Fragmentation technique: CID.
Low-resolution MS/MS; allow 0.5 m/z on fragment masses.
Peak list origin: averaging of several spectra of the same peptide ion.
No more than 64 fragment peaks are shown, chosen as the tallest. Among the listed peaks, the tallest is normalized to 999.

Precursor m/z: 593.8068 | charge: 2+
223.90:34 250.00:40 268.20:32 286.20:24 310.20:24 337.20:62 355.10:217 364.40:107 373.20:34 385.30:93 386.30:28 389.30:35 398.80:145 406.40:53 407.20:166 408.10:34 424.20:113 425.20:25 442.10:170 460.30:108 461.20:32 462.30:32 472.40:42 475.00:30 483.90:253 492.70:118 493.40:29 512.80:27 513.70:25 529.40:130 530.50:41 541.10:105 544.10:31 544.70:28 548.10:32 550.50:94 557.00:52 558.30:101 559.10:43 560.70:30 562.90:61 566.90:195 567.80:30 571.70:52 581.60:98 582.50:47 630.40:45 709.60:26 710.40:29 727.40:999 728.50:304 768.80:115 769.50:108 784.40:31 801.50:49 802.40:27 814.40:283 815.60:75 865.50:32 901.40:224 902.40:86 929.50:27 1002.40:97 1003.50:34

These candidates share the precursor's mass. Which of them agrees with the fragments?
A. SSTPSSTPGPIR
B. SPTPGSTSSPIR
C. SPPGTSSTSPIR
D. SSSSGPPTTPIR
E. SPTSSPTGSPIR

Final answer: E, SPTSSPTGSPIR. b and y ions matched to peaks: 10 for A, 8 for B, 6 for C, 4 for D and 16 for E.

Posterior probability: 99%
Peak labels: 268.20 -> b3-H2O+, 286.20 -> b3+, 355.10 -> b4-H2O+, 364.40 -> y7++, 373.20 -> b4+, 385.30 -> y3+, 386.30 -> y3+ isotope, 398.80 -> y8-H2O++, 442.10 -> b5-H2O+, 460.30 -> b5+, 461.20 -> b5+ isotope, 472.40 -> y4+, 529.40 -> y5+, 530.50 -> y5+ isotope, 550.50 -> y11++, 710.40 -> y7-NH3+, 727.40 -> y7+, 728.50 -> y7+ isotope, 784.40 -> b9-H2O+, 814.40 -> y8+, 815.60 -> y8+ isotope, 901.40 -> y9+, 902.40 -> y9+ isotope, 1002.40 -> y10+, 1003.50 -> y10+ isotope